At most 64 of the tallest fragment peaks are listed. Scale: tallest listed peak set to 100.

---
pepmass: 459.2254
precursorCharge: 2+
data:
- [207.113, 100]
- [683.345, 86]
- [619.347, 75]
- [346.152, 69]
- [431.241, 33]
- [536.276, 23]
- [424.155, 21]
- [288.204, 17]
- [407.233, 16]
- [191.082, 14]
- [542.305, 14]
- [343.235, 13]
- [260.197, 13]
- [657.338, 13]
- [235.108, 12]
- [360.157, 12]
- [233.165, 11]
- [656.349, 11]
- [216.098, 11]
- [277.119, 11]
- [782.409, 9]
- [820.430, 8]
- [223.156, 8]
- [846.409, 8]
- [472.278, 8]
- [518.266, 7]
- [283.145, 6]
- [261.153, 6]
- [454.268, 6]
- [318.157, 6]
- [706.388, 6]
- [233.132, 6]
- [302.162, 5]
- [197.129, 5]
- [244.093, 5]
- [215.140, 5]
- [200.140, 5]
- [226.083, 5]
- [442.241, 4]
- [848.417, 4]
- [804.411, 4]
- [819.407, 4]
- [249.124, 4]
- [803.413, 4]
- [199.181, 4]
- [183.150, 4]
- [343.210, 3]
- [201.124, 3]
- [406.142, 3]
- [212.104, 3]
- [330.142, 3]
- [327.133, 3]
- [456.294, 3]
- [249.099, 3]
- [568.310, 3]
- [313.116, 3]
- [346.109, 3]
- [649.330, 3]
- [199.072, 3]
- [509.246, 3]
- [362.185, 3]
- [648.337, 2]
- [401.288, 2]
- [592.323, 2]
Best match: AYFEM(ox)LK (99%)
Calculated monoisotopic mass: 916.4364 Da
Precursor error: -0.2 ppm
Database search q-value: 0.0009
Protein's organism: Saccharomyces cerevisiae
Neutral mass: 916.436 Da
Order not shown by the fragments: L6-K7
Annotation:
y2: 260.197
y3: 407.233
y4: 536.276
y5: 683.345
y6: 846.409
b2: 235.108
y3-CH4SO: 343.235
y4-CH4SO: 472.278
y4-H2O: 518.266
y5-CH4SO: 619.347
y6-CH4SO: 782.409
a2: 207.113
int(FEM(ox)-H2O): 406.142
int(FEM(ox)): 424.155

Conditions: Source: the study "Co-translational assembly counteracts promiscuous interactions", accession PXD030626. Material from Saccharomyces cerevisiae was analysed. Digest: trypsin. The instrument was Orbitrap Fusion Lumos. The peak lists were processed by MaxQuant, which moves fragments of known charge to their 1+ m/z.